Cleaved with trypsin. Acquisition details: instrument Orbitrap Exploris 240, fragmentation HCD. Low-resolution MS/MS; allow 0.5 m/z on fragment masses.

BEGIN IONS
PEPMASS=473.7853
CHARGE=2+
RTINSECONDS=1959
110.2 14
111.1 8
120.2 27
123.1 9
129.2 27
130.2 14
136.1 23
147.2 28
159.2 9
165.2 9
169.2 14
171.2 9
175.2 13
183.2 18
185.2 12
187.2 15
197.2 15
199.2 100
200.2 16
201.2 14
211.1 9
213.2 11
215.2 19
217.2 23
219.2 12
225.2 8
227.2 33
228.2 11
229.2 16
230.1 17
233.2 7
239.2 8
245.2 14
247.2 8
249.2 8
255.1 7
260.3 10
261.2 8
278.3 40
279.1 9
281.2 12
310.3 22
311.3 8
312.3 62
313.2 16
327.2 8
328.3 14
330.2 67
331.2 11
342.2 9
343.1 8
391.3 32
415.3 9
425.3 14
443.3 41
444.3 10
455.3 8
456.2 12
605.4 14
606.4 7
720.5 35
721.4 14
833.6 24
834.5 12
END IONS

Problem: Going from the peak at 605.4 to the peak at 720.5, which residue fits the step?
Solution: Observed difference: 115.1. Matching residue: aspartate (D). Residue mass: 115.0.

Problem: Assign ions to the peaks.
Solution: 147.2: y1, 278.3: y2, 391.3: y3, 605.4: y5, 720.5: y6, 833.6: y7, 227.2: b2, 342.2: b3, 443.3: b4, 129.2: y1-18, 425.3: b4-18, 199.2: a2, 415.3: a4, 444.3: b4 13C, 606.4: y5 13C, 721.4: y6 13C, 834.5: y7 13C

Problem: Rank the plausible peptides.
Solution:
  ILDTLLMK (confidence 0.99)